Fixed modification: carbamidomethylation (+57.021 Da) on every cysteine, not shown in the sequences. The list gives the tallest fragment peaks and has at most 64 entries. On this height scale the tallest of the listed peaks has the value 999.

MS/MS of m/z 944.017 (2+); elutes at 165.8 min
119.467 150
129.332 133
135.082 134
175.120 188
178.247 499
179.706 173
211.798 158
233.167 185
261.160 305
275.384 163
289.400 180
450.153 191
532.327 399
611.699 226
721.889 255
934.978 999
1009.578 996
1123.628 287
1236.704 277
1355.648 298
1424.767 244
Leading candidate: LFTTSTLNPSTIFGFLK
Confidence: 0.90
Mods: none
Monoisotopic mass: 1886.0190 Da
Explained intensity: 36%
Backbone bonds with an ion: 5 of 16
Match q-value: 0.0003
Protein match: Putative aminopeptidase-2 (T16G12.1, Q22531)
Precursor neutral mass: 1886.019 Da
Fragment annotation: [(1009.578, "y9"), (1123.628, "y10"), (1236.704, "y11"), (1424.767, "y13"), (261.160, "b2"), (233.167, "a2")]

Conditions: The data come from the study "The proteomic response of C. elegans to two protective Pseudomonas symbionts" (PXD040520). Species sampled: Caenorhabditis elegans. Conditions of this sample: material: whole body; genotype: wild type; treatment: Pseudomonas lurida MYb11; time: 12 h post L4 (young adult); medium: peptone-free medium plates. Protease for the digest: trypsin. Instrument and fragmentation method: Orbitrap Fusion Lumos, HCD.